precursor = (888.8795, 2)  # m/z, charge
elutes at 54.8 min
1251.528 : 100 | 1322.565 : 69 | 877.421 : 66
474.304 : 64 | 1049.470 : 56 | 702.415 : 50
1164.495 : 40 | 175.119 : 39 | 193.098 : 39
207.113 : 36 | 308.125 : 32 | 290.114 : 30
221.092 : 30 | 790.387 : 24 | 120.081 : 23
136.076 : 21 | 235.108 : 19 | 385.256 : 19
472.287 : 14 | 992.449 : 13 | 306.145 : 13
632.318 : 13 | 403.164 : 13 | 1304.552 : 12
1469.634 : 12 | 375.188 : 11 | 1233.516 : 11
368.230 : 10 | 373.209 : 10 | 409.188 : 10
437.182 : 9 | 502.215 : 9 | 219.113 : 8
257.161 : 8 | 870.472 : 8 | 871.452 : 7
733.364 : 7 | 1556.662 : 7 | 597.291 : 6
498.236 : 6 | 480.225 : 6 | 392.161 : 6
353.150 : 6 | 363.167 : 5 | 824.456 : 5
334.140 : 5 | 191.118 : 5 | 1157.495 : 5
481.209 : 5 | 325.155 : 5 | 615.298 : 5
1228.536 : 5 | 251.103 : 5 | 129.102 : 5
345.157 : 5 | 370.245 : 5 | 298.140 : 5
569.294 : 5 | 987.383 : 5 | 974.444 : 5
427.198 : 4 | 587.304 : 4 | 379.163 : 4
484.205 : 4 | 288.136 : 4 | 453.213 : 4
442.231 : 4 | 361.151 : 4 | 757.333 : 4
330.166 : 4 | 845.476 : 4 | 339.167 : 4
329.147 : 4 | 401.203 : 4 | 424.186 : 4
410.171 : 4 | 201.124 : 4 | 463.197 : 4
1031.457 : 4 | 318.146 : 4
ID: GYSFASDGDSGTC[Carbamidomethyl]SPLR
ID confidence: 99%
Could also be: n/a
Modified residues: carbamidomethylation on C13
Molecular formula: C73H109N21O29S
Mass error: +1.3 ppm
Share of listed intensity explained: 69%
Bond coverage: 14 of 16
Source protein: Alpha-adducin (ADD1, P35611)
Species: Homo sapiens
Measured neutral mass: 1775.744 Da
Annotation:
175.119,y1
385.256,y3
472.287,y4
632.318,y5
733.364,y6
790.387,y7
877.421,y8
992.449,y9
1049.470,y10
1164.495,y11
1251.528,y12
1322.565,y13
1469.634,y14
1556.662,y15
221.092,b2
308.125,b3
368.230,y3-NH3
615.298,y5-NH3
974.444,y9-H2O
1031.457,y10-H2O
1233.516,y12-H2O
1304.552,y13-H2O
290.114,b3-H2O
437.182,b4-H2O
193.098,a2
191.118,int FA-CO
207.113,int SF-CO
219.113,int FA
235.108,int SF
251.103,int YS
288.136,int SFA-H2O
306.145,int SFA
120.081,Imm-F
136.076,Imm-Y

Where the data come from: Sample source (organism): Homo sapiens. The sample: clinical group: histologically normal; time: fetal; material: liver; extract: basic reversed-phase peptide fractionation; method: basic reversed-phase fractionation, LTQ Orbitrap Elite; fraction: 18. Precursor fragmentation: HCD.